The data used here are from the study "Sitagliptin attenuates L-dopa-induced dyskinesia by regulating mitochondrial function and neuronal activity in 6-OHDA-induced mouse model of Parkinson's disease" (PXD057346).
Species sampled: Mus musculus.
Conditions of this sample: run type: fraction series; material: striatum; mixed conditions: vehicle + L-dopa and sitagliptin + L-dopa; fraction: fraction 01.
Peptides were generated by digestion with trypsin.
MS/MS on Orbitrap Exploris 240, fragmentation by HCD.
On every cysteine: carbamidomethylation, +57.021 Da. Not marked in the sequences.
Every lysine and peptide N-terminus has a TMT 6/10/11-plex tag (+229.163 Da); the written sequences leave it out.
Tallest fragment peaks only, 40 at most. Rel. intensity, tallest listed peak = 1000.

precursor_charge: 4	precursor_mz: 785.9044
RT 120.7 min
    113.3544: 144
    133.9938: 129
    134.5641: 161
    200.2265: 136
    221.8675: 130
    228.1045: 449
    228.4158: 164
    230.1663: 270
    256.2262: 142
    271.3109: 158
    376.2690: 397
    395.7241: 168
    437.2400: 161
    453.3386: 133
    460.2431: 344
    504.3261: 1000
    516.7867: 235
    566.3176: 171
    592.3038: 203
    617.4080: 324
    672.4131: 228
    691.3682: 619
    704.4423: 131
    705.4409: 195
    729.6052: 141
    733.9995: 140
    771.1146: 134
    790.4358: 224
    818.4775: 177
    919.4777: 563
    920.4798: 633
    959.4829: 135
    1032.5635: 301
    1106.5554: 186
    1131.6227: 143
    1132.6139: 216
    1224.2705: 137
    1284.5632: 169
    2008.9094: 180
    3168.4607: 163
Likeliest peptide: SSTSVVELVM(+15.99)LLCSQEWQNSIQK - 90%
Modified residues: oxidation on M10; Formula: C130[13C]8H228N32[15N]2O44S2; Calculated mass: 3139.6299 Da; Error: -13.2 ppm; Matched intensity: 53%; Bond coverage: 12 of 22; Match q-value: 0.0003; Protein: Neurobeachin (Nbea, Q9EPN1); Residues: 1922-1944; Neutral mass: 3139.588 Da
Marked peaks: 230.1663 is whole tag | 376.2690 is y1 | 504.3261 is y2 | 592.3038 is b4 | 617.4080 is y3 | 691.3682 is b5 | 704.4423 is y4 | 790.4358 is b6 | 818.4775 is y5 | 919.4777 is b7 | 920.4798 is b7 isotope | 1032.5635 is b8 | 1131.6227 is b9 | 1132.6139 is y7